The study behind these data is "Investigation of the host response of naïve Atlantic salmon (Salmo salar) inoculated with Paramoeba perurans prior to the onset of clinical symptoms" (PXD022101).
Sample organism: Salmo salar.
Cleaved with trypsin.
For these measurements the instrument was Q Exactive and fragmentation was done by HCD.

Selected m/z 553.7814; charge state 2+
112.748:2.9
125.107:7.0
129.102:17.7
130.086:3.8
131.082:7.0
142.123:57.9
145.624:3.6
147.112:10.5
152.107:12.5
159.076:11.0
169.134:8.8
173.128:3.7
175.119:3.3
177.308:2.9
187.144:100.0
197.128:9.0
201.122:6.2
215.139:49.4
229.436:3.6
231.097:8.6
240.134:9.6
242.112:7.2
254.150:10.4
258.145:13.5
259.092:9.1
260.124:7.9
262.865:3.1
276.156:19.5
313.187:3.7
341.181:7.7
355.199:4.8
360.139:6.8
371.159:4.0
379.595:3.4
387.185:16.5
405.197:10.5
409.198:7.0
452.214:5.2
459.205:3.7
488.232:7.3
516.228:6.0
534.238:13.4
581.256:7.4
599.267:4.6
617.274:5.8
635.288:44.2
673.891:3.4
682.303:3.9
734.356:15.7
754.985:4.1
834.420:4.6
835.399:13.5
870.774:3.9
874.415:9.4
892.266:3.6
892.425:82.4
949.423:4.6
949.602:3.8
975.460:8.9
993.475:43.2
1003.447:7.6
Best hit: ITGTVTEEEK - 99%
Mods: none
Monoisotopic mass: 1105.5503 Da
Error: -1.8 ppm
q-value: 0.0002
Precursor neutral mass: 1105.548 Da
Stretches of unproven order: none
Identified fragments:
* 129.102 = y1-H2O
* 130.086 = y1-NH3
* 131.082 = int TG-CO
* 147.112 = y1
* 159.076 = int TG
* 173.128 = int TV-CO
* 187.144 = a2
* 197.128 = b2-H2O
* 201.122 = int TV
* 215.139 = b2
* 231.097 = int TE
* 242.112 = int TGT-H2O
* 254.150 = b3-H2O
* 258.145 = y2-H2O
* 259.092 = int EE
* 260.124 = int TGT
* 276.156 = y2
* 355.199 = b4-H2O
* 360.139 = int TEE
* 387.185 = y3-H2O
* 405.197 = y3
* 409.198 = y7-H2O++
* 459.205 = int VTEE
* 488.232 = y9-H2O++
* 516.228 = y4-H2O
* 534.238 = y4
* 617.274 = y5-H2O
* 635.288 = y5
* 734.356 = y6
* 835.399 = y7
* 874.415 = y8-H2O
* 892.425 = y8
* 975.460 = y9-H2O
* 993.475 = y9